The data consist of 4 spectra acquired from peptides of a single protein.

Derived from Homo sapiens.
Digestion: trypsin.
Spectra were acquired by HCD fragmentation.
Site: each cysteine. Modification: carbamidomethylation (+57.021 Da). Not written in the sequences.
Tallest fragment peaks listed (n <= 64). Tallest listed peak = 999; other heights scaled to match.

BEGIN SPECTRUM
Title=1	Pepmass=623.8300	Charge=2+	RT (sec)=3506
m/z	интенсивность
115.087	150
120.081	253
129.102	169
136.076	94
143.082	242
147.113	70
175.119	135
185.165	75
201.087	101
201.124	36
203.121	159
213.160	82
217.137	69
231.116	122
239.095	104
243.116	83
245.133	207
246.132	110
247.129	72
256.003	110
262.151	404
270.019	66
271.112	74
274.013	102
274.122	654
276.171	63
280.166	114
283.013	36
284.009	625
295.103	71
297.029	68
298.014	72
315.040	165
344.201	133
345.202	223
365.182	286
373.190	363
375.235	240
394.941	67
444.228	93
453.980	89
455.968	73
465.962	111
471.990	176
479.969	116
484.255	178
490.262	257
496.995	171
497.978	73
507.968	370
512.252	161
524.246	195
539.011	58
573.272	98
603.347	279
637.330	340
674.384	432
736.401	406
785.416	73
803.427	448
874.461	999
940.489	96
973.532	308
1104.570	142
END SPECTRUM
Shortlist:
- [Carbamyl]-VMVAEALDISR [almost certain, 99%]
Interpreted peaks: 175.119 -> y1 +R, 262.151 -> y2 +S, 375.235 -> y3 +I, 490.262 -> y4 +D, 603.347 -> y5 +L, 674.384 -> y6 +A, 803.427 -> y7 +E, 874.461 -> y8 +A, 973.532 -> y9 +V, 1104.570 -> y10 +M, 143.082 -> b1 +[Carbamyl]-V, 274.122 -> b2 +M, 373.190 -> b3 +V, 444.228 -> b4 +A, 573.272 -> b5 +E, 785.416 -> y7-H2O, 115.087 -> a1, 201.087 -> internal AE, 201.124 -> internal IS, 203.121 -> internal MV-CO, 231.116 -> internal MV

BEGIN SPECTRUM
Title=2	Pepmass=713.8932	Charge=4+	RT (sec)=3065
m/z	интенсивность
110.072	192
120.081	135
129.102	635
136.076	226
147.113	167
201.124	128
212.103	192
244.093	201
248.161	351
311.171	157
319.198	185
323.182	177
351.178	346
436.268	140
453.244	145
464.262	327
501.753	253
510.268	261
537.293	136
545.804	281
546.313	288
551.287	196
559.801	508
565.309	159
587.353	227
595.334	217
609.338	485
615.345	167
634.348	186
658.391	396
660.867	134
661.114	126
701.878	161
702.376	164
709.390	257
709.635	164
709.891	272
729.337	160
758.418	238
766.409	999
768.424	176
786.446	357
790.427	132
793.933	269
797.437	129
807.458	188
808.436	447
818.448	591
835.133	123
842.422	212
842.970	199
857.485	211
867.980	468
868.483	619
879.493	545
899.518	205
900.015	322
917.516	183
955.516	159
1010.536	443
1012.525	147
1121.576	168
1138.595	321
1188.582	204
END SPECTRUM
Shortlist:
- GGVHLTKDPNVVGQLAKQMIGYNLATK [almost certain, 99%]
Interpreted peaks: 147.113 -> y1 +K, 248.161 -> y2 +T, 319.198 -> y3 +A, 709.390 -> y6 +YNL, 766.409 -> y7 +G, 879.493 -> y8 +I, 1010.536 -> y9 +M, 1138.595 -> y10 +Q, 818.448 -> y15++, 867.980 -> y16++ +V, 917.516 -> y17++ +V, 351.178 -> b4, 464.262 -> b5 +L, 565.309 -> b6 +T, 808.436 -> b8 +KD, 453.244 -> b9++ +P, 510.268 -> b10++ +N, 559.801 -> b11++ +V, 609.338 -> b12++ +V, 701.878 -> b14++ +GQ, 758.418 -> b15++ +L, 793.933 -> b16++ +A, 129.102 -> y1-H2O, 1121.576 -> y10-NH3, 790.427 -> b8-H2O, 501.753 -> b10-NH3++, 551.287 -> b11-NH3++, 323.182 -> a4, 436.268 -> a5, 709.635 -> precursor-NH3++++, 212.103 -> internal PN, 311.171 -> internal PNV, 110.072 -> imm. H, 136.076 -> imm. Y, 702.376 -> b14++ iso1, 709.891 -> precursor-NH3++++ iso1, 868.483 -> y16++ iso1

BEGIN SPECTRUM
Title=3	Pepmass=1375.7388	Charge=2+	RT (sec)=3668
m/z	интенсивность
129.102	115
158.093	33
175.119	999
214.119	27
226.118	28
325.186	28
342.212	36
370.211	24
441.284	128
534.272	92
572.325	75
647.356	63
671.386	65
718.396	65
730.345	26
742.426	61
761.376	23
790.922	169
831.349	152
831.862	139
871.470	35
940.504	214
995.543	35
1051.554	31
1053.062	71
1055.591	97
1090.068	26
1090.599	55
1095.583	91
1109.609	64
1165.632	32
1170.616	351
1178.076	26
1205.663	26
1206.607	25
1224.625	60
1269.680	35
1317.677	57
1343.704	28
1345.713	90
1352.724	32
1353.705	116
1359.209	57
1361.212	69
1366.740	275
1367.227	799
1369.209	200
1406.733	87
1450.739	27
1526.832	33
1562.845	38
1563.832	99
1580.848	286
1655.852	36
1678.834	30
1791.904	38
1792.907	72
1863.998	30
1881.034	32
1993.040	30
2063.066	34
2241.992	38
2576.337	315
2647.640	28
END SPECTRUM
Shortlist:
- VNKVMVAEALDISRETYLAILMDR [almost certain, 99%]
Interpreted peaks: 175.119 -> y1 +R, 534.272 -> y4 +LMD, 647.356 -> y5 +I, 718.396 -> y6 +A, 1095.583 -> y9 +TYL, 1224.625 -> y10 +E, 1580.848 -> y13 +ISR, 790.922 -> y13++, 940.504 -> y16++ +ALD, 1090.068 -> y19++ +VAE, 214.119 -> b2 +VN, 342.212 -> b3 +K, 441.284 -> b4 +V, 572.325 -> b5 +M, 671.386 -> b6 +V, 742.426 -> b7 +A, 871.470 -> b8 +E, 1055.591 -> b10 +AL, 1170.616 -> b11 +D, 1526.832 -> b14 +ISR, 1655.852 -> b15 +E, 1165.632 -> b21++, 2576.337 -> b23 +MD, 158.093 -> y1-NH3, 1206.607 -> y10-H2O, 1450.739 -> y12-NH3, 1562.845 -> y13-H2O, 1563.832 -> y13-NH3, 1678.834 -> y14-NH3, 1791.904 -> y15-NH3, 2063.066 -> y18-NH3, 1317.677 -> y23-NH3++, 325.186 -> b3-NH3, 1352.724 -> b13-H2O, 1353.705 -> b13-NH3, 1366.740 -> precursor-H2O++, 1367.227 -> precursor-NH3++, 1792.907 -> y15-NH3 iso1

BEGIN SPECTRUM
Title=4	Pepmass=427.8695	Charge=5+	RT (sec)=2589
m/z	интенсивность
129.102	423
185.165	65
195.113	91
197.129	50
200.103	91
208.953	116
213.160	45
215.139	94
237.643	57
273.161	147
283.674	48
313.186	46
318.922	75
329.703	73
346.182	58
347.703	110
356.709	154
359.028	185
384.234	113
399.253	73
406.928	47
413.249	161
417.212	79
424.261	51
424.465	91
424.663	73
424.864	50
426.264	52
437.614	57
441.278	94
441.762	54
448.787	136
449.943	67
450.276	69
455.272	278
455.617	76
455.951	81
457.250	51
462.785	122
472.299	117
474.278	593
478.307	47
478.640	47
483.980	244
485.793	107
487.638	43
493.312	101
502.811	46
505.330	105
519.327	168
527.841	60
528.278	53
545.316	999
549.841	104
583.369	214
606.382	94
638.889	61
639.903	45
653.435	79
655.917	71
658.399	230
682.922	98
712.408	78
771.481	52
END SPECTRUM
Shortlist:
- RLNAKEIVLKAQILAGGRGK [almost certain, 99%]
Interpreted peaks: 474.278 -> y5, 237.643 -> y5++, 545.316 -> y6 +A, 273.161 -> y6++, 658.399 -> y7 +L, 329.703 -> y7++, 771.481 -> y8 +I, 450.276 -> y9++ +Q, 485.793 -> y10++ +A, 549.841 -> y11++ +K, 606.382 -> y12++ +L, 655.917 -> y13++ +V, 437.614 -> y13+++, 384.234 -> b3 +RLN, 455.272 -> b4 +A, 583.369 -> b5 +K, 712.408 -> b6 +E, 356.709 -> b6++, 413.249 -> b7++ +I, 462.785 -> b8++ +V, 519.327 -> b9++ +L, 682.922 -> b12++ +KAQ, 455.617 -> b12+++, 493.312 -> b13+++ +I, 129.102 -> y1-H2O, 457.250 -> y5-NH3, 441.762 -> y9-NH3++, 283.674 -> b5-NH3++, 347.703 -> b6-H2O++, 424.465 -> precursor-NH3^5, 185.165 -> internal IV-CO, 200.103 -> internal AQ, 213.160 -> internal IV, 313.186 -> internal AQI, 424.663 -> precursor-NH3^5 iso1, 424.864 -> precursor-NH3^5 iso2, 455.951 -> b12+++ iso1

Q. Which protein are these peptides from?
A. Succinate--CoA ligase [GDP-forming] subunit beta, mitochondrial (SUCLG2, Q96I99).

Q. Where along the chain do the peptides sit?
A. RLNAKEIVLKAQILAGGRGK (74-93), GGVHLTKDPNVVGQLAKQMIGYNLATK (102-128), VNKVMVAEALDISRETYLAILMDR (137-160), VMVAEALDISR (140-150).

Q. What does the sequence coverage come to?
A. The protein has 432 residues and they cover 71 of them (16%).